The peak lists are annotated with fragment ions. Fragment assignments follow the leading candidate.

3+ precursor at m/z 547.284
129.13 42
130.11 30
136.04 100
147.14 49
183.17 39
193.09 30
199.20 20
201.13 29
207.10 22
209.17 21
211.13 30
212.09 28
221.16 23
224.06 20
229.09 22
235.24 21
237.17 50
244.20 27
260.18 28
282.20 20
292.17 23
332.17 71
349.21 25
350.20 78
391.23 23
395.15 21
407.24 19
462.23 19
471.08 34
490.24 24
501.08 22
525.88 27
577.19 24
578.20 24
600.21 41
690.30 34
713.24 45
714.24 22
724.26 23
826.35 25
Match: no confident match

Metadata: Derived from Mus musculus. Instrument: Orbitrap Fusion Lumos. The fragment scans are low resolution (about ±0.5 m/z).